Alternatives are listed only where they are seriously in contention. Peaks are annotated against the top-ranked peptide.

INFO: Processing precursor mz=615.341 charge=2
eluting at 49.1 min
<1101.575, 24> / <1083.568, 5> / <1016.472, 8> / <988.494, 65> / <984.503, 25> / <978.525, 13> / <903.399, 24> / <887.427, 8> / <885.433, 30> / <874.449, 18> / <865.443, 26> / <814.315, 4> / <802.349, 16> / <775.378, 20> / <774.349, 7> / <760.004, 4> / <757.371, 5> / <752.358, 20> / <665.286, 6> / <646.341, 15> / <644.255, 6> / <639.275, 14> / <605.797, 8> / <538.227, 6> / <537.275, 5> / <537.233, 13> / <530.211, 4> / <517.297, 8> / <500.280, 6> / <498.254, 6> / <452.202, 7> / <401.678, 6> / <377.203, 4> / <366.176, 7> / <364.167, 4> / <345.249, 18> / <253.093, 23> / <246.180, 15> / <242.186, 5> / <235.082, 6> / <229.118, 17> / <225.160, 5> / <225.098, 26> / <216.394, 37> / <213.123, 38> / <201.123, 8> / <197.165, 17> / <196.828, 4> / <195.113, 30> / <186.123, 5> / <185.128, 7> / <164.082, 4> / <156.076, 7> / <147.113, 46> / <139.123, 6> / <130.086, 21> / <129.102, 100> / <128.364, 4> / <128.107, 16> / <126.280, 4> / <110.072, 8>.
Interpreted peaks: 129.102 is y1-H2O, 130.086 is y1-NH3, 147.113 is y1, 225.160 is b2-NH3, 242.186 is b2, 246.180 is y2, 345.249 is y3, 517.297 is y5, 646.341 is y6, 757.371 is y7-H2O, 775.378 is y7, 874.449 is y8, 885.433 is b8, 984.503 is b9, 988.494 is y9, 1083.568 is b10, 1101.575 is y10
Top hit: KINVEEGDVVK 99%
Molecular formula: C53H92N14O19; Calculated monoisotopic mass: 1228.6663 Da; Explained intensity: 46%; Bond coverage: 9 of 10; Source protein: Secretion protein HlyD (NAMH_1439, B9L643); Stretches of unproven order: G7-D8
Likely also present: DHIIITSSC[+57.0215]GK (2+, m/z 615.81): 253.093 is b2, 364.167 is y3, 366.176 is b3, 538.227 is y5, 639.275 is y6, 752.358 is y7, 865.443 is y8, 978.525 is y9

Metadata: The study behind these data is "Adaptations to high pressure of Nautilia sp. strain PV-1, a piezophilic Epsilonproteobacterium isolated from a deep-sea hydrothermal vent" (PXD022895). Source species: Nautilia sp. PV-1. Experimental condition: strain: PV-1; material: cells; genome: NZ_CP026530. Digest: trypsin. Note that the instrument was Q Exactive HF.